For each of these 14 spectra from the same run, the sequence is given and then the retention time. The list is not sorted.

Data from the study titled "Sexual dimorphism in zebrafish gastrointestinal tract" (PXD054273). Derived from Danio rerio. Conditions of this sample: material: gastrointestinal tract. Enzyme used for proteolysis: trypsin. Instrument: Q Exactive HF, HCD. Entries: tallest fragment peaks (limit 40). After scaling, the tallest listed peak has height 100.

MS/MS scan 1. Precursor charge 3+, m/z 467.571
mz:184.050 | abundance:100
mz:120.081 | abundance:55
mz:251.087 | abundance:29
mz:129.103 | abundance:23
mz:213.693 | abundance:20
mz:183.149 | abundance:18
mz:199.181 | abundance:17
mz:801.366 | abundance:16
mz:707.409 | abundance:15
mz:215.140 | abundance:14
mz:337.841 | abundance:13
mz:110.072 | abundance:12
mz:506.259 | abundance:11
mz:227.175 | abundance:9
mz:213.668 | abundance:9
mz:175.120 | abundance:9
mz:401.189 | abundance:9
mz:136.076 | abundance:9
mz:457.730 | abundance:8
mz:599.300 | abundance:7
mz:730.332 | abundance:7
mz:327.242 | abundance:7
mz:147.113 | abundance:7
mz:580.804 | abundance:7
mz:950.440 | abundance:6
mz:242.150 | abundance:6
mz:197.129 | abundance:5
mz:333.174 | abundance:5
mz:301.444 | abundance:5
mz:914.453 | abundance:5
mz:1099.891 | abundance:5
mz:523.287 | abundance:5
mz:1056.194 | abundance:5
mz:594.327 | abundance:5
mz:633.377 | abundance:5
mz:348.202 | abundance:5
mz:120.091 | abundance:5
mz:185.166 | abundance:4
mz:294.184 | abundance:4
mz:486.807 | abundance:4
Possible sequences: {"EIFPIAMTHADR": 0.99}
Annotation: 120.081 [immonium F], 801.366 [y7], 215.140 [a2], 337.841 [y9+++], 110.072 [immonium H], 506.259 [y9++], 175.120 [y1], 401.189 [y7++], 457.730 [y8++], 599.300 [y5], 730.332 [y6], 914.453 [y8]
Retention time: 51.8 min

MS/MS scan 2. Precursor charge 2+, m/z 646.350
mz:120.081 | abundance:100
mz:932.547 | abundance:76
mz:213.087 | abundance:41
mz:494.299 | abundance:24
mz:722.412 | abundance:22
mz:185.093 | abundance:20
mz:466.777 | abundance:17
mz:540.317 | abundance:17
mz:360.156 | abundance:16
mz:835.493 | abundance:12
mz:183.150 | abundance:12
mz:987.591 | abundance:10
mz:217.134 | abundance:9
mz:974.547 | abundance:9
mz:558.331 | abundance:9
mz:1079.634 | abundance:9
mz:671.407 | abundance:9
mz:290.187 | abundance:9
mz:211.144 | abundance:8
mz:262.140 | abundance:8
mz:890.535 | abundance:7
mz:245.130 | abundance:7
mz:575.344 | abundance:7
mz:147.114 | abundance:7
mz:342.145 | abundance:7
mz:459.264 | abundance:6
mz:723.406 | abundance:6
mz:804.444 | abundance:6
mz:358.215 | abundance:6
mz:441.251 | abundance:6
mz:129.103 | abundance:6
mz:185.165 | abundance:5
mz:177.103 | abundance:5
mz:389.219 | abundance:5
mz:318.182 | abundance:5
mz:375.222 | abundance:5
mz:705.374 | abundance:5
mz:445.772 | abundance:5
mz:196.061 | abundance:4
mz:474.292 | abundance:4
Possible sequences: {"DPFPIFTVIDK": 0.99}
Annotation: 120.081 [immonium F], 932.547 [y8], 213.087 [b2], 722.412 [y6], 185.093 [a2], 466.777 [y8++], 540.317 [y9++], 360.156 [b3], 835.493 [y7], 183.150 [internal PI-CO], 217.134 [internal PF-CO], 558.331 [internal PIFTV], 211.144 [internal PI], 262.140 [y2], 245.130 [internal PF], 575.344 [y5], 147.114 [y1], 342.145 [b3-H2O], 459.264 [internal PIFT], 358.215 [internal FPI], 129.103 [y1-H2O], 375.222 [y3], 474.292 [y4]
Retention time: 74.0 min

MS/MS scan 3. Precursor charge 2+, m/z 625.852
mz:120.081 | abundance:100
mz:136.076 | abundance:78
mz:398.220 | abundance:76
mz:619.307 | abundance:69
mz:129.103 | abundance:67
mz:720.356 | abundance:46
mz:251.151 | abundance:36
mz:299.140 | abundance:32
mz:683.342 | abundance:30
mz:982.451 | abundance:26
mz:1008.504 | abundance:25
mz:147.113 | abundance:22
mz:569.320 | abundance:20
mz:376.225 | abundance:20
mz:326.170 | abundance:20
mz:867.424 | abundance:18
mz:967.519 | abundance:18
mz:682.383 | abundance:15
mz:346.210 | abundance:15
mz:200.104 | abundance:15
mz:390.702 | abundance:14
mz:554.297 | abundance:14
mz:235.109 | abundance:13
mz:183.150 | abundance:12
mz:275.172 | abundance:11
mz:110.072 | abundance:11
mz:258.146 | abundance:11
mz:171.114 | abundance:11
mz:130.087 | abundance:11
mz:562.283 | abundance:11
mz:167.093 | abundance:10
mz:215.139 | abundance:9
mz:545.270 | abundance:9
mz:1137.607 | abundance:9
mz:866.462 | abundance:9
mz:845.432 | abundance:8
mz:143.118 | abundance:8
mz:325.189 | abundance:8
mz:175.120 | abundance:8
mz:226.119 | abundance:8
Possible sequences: {"IGLTELKDFSK": 0.99}
Annotation: 120.081 [immonium F], 129.103 [y1-H2O], 147.113 [y1], 569.320 [y10++], 967.519 [y8], 171.114 [b2], 130.087 [y1-NH3], 1137.607 [y10], 866.462 [y7], 143.118 [a2]
Looks chimeric with: YYKVEPLDFTGTDAQK [z=3] - 275.172 [y2], 346.210 [y3], 554.297 [b4], 562.283 [y5], 619.307 [y6], 683.342 [b5], 720.356 [y7], 867.424 [y8], 982.451 [y9], 1008.504 [b8]
Retention time: 53.9 min

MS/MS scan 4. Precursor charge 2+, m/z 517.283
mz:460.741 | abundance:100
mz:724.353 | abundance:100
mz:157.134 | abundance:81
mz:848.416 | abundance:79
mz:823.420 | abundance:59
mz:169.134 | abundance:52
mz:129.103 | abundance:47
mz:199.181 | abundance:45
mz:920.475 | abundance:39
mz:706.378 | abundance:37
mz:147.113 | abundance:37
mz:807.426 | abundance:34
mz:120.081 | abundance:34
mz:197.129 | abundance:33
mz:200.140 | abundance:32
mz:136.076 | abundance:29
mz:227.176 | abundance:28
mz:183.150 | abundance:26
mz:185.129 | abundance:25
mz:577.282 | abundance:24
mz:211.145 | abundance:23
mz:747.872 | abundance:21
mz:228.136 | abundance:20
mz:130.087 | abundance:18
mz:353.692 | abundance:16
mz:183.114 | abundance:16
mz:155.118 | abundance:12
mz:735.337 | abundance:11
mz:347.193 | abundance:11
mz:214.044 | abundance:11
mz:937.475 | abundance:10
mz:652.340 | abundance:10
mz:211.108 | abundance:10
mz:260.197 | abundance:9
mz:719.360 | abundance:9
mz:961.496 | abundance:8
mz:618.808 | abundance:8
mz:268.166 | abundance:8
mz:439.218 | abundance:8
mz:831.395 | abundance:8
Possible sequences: {"LPVFTEAEK": 0.99}
Annotation: 460.741 [y8++], 724.353 [y6], 823.420 [y7], 129.103 [y1-H2O], 920.475 [y8], 147.113 [y1], 120.081 [immonium F], 183.150 [a2], 577.282 [y5], 211.145 [b2], 130.087 [y1-NH3], 347.193 [y3]
Retention time: 37.1 min

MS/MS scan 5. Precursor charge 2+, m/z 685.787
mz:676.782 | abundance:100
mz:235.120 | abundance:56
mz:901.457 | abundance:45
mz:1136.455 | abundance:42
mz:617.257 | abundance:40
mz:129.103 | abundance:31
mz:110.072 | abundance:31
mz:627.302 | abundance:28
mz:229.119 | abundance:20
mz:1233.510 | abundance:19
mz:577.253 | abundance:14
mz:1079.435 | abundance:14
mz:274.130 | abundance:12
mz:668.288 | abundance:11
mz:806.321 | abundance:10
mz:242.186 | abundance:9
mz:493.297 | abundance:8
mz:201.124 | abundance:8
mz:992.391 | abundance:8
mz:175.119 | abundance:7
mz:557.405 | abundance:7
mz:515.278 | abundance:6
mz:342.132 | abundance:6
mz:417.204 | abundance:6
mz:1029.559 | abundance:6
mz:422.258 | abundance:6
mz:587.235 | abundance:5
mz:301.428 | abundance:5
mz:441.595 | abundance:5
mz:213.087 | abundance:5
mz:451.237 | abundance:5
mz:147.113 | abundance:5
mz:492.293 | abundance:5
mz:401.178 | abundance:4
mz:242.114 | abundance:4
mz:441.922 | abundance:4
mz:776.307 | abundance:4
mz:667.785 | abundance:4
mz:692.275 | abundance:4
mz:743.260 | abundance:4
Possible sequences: {"HPGSWNDANC[Carbamidomethyl]GR": 0.99}
Annotation: 676.782 [parent-H2O++], 235.120 [b2], 1136.455 [y10], 617.257 [y11++], 110.072 [immonium H], 1233.510 [y11], 577.253 [y5], 1079.435 [y9], 274.130 [b3-H2O], 806.321 [y7], 992.391 [y8], 175.119 [y1], 242.114 [internal PGS], 776.307 [b7-H2O], 692.275 [y6]
Retention time: 10.4 min

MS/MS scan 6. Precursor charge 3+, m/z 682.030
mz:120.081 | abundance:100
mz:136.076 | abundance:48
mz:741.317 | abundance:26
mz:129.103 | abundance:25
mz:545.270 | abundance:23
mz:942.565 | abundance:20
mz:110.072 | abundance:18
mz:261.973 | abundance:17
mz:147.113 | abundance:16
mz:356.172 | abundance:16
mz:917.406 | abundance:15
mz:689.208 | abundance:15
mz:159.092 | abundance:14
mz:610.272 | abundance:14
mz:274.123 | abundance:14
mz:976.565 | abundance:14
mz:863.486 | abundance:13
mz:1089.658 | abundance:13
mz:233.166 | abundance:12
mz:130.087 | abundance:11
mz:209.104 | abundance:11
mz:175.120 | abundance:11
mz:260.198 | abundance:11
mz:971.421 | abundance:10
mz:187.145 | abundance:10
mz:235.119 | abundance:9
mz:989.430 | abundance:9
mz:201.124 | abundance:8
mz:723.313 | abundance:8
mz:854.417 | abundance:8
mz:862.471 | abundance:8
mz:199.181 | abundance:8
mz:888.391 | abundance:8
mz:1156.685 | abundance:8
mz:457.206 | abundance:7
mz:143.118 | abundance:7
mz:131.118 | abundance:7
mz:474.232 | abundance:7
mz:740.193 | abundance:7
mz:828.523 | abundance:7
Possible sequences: {"HPNFNMFTINNDILLIK": 0.99}
Annotation: 120.081 [immonium F], 741.317 [b6], 129.103 [y1-H2O], 942.565 [y8], 110.072 [immonium H], 147.113 [y1], 610.272 [b5], 130.087 [y1-NH3], 260.198 [y2], 971.421 [b8-H2O], 187.145 [y3++], 235.119 [b2], 989.430 [b8], 723.313 [b12++], 888.391 [b7], 1156.685 [y10], 457.206 [internal INND], 828.523 [y7]
Retention time: 75.6 min

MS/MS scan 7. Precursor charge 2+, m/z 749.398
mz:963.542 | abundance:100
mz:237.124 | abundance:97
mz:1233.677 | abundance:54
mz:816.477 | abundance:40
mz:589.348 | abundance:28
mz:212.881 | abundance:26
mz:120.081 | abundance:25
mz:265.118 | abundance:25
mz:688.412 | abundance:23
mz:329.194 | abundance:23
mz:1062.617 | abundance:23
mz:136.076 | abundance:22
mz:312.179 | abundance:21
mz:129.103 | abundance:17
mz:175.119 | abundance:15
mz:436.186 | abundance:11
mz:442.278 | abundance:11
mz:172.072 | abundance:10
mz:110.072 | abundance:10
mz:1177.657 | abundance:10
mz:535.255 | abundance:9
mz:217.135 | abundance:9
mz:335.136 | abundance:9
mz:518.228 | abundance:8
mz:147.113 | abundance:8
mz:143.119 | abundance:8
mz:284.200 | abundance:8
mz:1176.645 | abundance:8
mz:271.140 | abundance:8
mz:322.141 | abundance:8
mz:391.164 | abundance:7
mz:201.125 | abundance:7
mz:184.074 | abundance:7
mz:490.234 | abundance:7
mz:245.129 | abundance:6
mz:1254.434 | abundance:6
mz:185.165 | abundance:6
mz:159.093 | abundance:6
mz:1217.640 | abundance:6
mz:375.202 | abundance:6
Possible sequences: {"TYGNVFQVFLGPR": 0.99}
Annotation: 963.542 [y8], 237.124 [a2], 1233.677 [y11], 816.477 [y7], 589.348 [y5], 120.081 [immonium F], 265.118 [b2], 688.412 [y6], 329.194 [y3], 1062.617 [y9], 136.076 [immonium Y], 175.119 [y1], 436.186 [b4], 442.278 [y4], 172.072 [internal GN], 1177.657 [y10 M+1], 535.255 [b5], 335.136 [internal YGN], 518.228 [b5-NH3], 1176.645 [y10], 271.140 [internal GNV], 322.141 [b3], 375.202 [internal VFQ]
Retention time: 74.6 min

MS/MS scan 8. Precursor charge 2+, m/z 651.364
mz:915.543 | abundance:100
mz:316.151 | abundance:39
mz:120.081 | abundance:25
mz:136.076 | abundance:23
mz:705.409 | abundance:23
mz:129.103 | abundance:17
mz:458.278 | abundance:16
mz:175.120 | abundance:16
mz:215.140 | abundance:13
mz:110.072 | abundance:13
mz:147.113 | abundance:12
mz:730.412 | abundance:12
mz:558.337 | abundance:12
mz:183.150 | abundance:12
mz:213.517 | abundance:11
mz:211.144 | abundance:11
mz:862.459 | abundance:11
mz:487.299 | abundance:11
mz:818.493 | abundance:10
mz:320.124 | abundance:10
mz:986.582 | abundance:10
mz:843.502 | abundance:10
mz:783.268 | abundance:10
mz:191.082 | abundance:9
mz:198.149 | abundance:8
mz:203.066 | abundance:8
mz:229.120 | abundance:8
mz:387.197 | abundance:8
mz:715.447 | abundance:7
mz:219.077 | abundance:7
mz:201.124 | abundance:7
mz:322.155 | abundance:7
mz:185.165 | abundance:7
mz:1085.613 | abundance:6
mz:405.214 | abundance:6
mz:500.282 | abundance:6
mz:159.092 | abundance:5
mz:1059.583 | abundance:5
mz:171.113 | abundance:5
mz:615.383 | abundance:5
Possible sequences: {"SDLAPLFAGAIAR": 0.99}
Annotation: 915.543 [y9], 316.151 [b3], 120.081 [immonium F], 705.409 [y7], 458.278 [y9++], 175.120 [y1], 558.337 [y6], 183.150 [internal PL-CO], 211.144 [internal PL], 487.299 [y5], 818.493 [y8], 986.582 [y10], 203.066 [b2], 229.120 [internal DL], 201.124 [internal DL-CO]
Retention time: 70.8 min

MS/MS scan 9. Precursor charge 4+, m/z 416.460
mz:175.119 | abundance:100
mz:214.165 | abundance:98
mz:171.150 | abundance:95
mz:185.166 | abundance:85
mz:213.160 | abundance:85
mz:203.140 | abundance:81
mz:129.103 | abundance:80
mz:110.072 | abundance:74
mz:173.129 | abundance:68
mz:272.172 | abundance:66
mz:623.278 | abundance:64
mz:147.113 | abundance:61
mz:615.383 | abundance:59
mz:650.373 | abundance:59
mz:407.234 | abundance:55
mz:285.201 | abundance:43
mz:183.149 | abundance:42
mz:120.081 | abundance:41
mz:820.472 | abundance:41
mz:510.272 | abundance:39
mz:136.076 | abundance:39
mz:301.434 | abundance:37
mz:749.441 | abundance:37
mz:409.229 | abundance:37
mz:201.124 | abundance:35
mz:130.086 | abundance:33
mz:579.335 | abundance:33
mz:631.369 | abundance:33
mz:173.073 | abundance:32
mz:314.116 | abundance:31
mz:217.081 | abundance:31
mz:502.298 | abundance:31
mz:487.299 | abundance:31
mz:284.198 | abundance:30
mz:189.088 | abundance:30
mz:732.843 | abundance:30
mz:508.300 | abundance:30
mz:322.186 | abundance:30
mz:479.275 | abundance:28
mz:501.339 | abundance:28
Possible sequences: {"VVSC[Carbamidomethyl]MEHAVAAVHPR": 0.99}
Annotation: 175.119 [y1], 171.150 [a2], 110.072 [immonium H], 272.172 [y2], 650.373 [y6], 820.472 [y8], 749.441 [y7], 409.229 [y3], 579.335 [y5], 732.843 [y13++], 508.300 [y4], 479.275 [y9++]
Retention time: 30.2 min

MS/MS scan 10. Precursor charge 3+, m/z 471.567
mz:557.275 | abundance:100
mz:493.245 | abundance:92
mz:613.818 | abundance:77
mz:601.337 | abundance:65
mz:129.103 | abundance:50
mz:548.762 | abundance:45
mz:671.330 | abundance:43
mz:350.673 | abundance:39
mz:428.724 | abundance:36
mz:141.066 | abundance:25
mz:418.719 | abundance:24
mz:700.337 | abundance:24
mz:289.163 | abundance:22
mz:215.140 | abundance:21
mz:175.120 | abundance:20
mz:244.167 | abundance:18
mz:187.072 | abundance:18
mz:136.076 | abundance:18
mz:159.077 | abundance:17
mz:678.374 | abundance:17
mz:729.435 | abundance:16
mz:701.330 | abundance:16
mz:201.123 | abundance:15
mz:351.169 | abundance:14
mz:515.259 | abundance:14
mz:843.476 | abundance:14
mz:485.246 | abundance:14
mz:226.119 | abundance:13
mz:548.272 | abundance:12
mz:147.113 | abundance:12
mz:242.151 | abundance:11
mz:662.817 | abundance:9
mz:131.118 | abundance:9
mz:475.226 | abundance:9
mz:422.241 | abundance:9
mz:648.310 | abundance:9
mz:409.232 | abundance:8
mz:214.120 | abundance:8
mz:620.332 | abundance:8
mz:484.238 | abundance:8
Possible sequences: {"ADLQEANRPENR": 0.99}
Annotation: 557.275 [y9++], 493.245 [y8++], 613.818 [y10++], 548.762 [y9-NH3++], 671.330 [y11++], 428.724 [y7++], 289.163 [y2], 175.120 [y1], 187.072 [b2], 159.077 [a2], 515.259 [y4], 548.272 [y9-H2O++], 242.151 [internal LQ], 662.817 [y11-NH3++], 484.238 [y8-H2O++]
Retention time: 9.0 min

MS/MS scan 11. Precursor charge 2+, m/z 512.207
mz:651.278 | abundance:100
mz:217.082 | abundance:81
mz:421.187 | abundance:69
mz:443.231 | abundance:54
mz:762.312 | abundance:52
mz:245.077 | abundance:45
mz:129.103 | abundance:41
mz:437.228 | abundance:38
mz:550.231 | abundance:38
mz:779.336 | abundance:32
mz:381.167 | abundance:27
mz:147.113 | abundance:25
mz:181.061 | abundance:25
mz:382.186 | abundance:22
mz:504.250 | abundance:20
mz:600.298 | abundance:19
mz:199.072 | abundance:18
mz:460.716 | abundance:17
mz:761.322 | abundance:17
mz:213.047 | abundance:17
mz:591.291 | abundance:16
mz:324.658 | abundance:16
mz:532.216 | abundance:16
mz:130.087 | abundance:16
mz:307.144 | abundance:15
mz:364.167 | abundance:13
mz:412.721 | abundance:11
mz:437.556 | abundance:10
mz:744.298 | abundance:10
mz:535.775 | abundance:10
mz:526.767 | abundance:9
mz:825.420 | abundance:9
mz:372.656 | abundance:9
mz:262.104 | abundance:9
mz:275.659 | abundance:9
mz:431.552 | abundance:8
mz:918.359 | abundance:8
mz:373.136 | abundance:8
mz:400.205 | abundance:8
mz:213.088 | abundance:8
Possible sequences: {"DEQTEGGC[Carbamidomethyl]K": 0.99}
Annotation: 651.278 [y6], 217.082 [a2], 421.187 [y4], 762.312 [y7-NH3], 245.077 [b2], 129.103 [y1-H2O], 550.231 [y5], 779.336 [y7], 381.167 [y7-H2O++], 147.113 [y1], 761.322 [y7-H2O], 532.216 [y5-H2O], 130.087 [y1-NH3], 307.144 [y2], 364.167 [y3], 373.136 [b3]
Retention time: 5.4 min

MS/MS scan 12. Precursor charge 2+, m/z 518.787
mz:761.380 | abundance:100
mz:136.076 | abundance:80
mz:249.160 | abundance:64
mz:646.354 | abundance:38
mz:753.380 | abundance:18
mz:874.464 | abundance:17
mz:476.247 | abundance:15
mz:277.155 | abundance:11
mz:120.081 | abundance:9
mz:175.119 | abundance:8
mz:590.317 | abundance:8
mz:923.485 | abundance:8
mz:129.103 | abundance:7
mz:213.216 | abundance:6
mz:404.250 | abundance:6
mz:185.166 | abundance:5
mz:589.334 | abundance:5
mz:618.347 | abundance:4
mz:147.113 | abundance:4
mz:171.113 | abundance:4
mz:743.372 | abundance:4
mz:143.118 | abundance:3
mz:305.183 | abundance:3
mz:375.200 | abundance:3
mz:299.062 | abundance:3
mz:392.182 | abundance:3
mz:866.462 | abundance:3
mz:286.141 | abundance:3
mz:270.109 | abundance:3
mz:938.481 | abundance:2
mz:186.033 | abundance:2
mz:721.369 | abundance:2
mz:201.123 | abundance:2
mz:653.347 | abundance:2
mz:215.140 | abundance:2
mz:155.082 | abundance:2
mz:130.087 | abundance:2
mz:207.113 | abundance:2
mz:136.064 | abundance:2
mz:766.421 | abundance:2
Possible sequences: {"LGIYADVGTK": 0.99}
Annotation: 136.076 [immonium Y], 753.380 [y7], 590.317 [y6], 923.485 [y9], 129.103 [y1-H2O], 404.250 [y4], 147.113 [y1], 171.113 [b2], 143.118 [a2], 305.183 [y3], 866.462 [y8], 286.141 [internal ADV], 130.087 [y1-NH3]
Looks chimeric with: YLDGLTAER [z=2] - 175.119 [y1], 277.155 [b2], 375.200 [y3], 392.182 [b3], 476.247 [y4], 589.334 [y5], 646.354 [y6], 761.380 [y7], 874.464 [y8]
Retention time: 34.5 min

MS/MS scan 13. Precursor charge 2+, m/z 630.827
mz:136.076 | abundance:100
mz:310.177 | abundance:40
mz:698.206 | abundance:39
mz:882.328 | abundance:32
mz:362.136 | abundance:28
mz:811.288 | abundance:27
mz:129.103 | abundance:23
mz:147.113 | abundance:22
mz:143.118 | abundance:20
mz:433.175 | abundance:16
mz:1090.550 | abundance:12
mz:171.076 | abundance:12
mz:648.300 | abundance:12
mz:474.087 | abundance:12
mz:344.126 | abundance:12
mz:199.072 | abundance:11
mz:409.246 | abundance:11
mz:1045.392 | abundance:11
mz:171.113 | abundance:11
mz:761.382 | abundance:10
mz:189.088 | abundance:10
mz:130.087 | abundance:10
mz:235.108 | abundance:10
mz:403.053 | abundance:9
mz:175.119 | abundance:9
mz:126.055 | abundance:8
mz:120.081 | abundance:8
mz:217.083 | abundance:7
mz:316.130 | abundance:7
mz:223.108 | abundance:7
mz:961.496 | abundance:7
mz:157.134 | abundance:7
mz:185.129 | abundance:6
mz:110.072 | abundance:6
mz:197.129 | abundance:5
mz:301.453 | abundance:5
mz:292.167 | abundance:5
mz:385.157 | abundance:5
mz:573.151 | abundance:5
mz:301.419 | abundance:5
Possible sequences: {"AVESLLWDAEK": 0.99}
Annotation: 129.103 [y1-H2O], 147.113 [y1], 143.118 [a2], 1090.550 [y9], 648.300 [y5], 171.113 [b2], 761.382 [y6], 130.087 [y1-NH3], 961.496 [y8]
Retention time: 61.6 min

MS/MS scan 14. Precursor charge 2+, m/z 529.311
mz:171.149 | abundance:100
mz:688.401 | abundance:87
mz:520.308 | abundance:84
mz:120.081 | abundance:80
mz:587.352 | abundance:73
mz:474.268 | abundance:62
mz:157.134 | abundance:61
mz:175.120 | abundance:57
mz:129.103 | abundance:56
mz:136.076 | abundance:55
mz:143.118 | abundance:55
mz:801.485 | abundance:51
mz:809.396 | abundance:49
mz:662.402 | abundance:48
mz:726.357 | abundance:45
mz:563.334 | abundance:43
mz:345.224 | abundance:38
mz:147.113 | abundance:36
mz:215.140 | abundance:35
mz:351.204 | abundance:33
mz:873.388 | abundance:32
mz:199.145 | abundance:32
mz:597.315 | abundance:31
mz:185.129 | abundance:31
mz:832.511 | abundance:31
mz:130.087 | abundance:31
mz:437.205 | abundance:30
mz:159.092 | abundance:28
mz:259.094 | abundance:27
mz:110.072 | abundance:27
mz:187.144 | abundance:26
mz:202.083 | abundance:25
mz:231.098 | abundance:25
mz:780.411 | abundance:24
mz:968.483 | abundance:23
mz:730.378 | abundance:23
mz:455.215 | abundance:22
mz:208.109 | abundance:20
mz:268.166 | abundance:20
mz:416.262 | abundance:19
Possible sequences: {"QPGIVFAVAR": 0.99}
Annotation: 520.308 [parent-H2O++], 120.081 [immonium F], 175.120 [y1], 662.402 [y6], 563.334 [y5], 345.224 [y3], 832.511 [y8], 208.109 [b2-H2O], 268.166 [internal PGI], 416.262 [y4]
Retention time: 48.6 min